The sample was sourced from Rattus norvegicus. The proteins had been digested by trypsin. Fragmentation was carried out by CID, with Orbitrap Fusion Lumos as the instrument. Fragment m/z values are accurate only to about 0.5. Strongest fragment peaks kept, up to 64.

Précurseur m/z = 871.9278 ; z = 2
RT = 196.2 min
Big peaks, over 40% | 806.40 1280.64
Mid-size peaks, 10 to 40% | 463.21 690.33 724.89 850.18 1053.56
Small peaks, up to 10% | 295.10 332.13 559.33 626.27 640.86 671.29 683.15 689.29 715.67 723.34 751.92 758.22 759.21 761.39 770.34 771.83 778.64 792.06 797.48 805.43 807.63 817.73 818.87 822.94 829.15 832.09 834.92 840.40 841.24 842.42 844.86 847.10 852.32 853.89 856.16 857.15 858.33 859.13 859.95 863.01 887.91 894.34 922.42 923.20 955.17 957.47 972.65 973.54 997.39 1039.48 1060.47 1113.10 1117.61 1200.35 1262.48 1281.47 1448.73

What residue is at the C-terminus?
Leucine or isoleucine (L/I)

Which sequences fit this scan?
(+229.16)-LAEM(+15.99)PADSGYPAYL - 99%

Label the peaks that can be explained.
295.10 y2, 463.21 y4, 626.27 y5, 690.33 b4, 770.34 y7, 840.40 b6-H2O, 858.33 b6, 863.01 p-H2O 2+, 973.54 b7, 1053.56 y10, 1060.47 b8, 1117.61 b9, 1280.64 b10, 1281.47 b10 isotope, 1448.73 b12

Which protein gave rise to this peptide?
V-type proton ATPase catalytic subunit A (Atp6v1a, A0A1W2Q641), residues 411 to 424.

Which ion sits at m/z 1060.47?
Peak at m/z 1060.47, assigned b8: the first 8 residues (LAEMPADS), charge 1+.

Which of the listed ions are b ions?
b4, b6, b7, b8, b9, b10 and b12.

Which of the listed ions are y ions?
y2, y4, y5, y7 and y10.